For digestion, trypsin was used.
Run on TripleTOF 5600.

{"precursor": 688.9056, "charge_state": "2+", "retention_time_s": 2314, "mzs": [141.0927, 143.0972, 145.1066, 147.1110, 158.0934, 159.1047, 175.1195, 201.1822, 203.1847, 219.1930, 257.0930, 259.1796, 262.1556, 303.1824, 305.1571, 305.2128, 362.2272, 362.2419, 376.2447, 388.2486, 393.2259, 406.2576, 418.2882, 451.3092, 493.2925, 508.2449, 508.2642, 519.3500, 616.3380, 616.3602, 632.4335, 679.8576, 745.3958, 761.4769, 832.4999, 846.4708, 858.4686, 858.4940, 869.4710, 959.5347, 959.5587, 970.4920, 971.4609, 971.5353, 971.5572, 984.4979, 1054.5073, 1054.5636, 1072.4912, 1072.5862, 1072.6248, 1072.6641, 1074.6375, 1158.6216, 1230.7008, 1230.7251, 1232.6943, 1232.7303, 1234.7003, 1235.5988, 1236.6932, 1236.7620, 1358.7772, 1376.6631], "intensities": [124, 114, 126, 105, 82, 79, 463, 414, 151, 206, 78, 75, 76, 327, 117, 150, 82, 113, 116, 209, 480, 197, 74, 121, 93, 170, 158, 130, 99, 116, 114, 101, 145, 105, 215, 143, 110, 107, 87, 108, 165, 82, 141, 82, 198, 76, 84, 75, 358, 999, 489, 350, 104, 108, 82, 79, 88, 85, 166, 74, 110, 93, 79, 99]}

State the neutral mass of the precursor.
Evaluating 2 × (m/z − 1.00728) gives 1375.797 Da.

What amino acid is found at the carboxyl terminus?
Arginine (R)

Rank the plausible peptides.
* (itraq8)-TLLEALEQR | confident, 99%

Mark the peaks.
175.1195: y1 +R
303.1824: y2 +Q
616.3380: y5 +ALE
745.3958: y6 +E
858.4686: y7 +L
971.5572: y8 +L
406.2576: b1 +(itraq8)-T
519.3500: b2 +L
632.4335: b3 +L
761.4769: b4 +E
832.4999: b5 +A
1074.6375: b7 +LE
158.0934: y1-NH3
305.2128: intact tag

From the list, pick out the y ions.
y1, y2, y5, y6, y7 and y8.

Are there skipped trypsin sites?
Zero.

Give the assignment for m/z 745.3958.
At m/z 745.3958: y6, corresponding to the last 6 residues (EALEQR), charge 1+.

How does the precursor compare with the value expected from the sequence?
Error -0.8 ppm vs. calculated m/z 688.9062.